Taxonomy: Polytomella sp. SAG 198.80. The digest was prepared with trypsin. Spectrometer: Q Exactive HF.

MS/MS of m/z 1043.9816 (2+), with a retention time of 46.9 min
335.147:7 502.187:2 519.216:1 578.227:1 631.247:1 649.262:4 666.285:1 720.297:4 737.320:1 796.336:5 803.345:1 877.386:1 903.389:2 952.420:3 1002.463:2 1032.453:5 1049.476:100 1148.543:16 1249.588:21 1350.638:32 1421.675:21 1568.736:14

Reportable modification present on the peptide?
Yes, it is modified: carbamidomethylation on C19.

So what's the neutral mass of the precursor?
Taking the proton mass 1.00728 off the m/z and then multiplying by 2 gives 2085.949 Da.

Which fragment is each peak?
{"y2": 335.15, "b5-NH3": 502.19, "b5": 519.22, "y5": 578.23, "y6": 649.26, "b6": 666.29, "b7-NH3": 720.30, "b7": 737.32, "y7": 796.34, "y8-H2O": 877.39, "y9": 952.42, "y10-NH3": 1032.45, "y10": 1049.48, "y11": 1148.54, "y12": 1249.59, "y13": 1350.64, "y14": 1421.68, "y15": 1568.74}

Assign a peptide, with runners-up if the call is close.
1. ANFGEFATTVPGVFAAGDC(cam)R - 0.99

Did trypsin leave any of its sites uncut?
No missed sites.

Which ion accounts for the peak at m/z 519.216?
Assignment for m/z 519.216: b5, i.e. the first 5 residues (ANFGE), charge 1+.